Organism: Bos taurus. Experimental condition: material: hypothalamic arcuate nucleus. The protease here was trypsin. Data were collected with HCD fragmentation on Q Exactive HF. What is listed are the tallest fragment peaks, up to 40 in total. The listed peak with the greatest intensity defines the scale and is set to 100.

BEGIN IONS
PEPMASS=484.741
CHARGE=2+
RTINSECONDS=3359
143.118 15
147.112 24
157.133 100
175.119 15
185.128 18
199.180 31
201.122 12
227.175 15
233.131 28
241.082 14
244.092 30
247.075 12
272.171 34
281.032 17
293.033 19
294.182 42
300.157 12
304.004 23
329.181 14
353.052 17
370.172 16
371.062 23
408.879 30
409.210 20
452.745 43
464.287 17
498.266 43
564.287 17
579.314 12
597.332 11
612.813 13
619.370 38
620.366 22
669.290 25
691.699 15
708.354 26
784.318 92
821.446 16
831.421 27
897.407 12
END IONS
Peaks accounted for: y1 (147.112), a2 (233.131), y2 (294.182), prec-CH4SO++ (452.745), y4 (464.287), y5 (579.314), y6 (708.354), y7 (821.446)
Sequence: M(ox)LEDLGFK
Probability: 99%
PTMs: oxidation on M1
Matched intensity: 21%
Bonds covered: 6 of 7
Source protein: RanBP-type and C3HC4-type zinc finger-containing protein 1 (RBCK1, A0AAA9SRJ4)
Protein positions: 151-158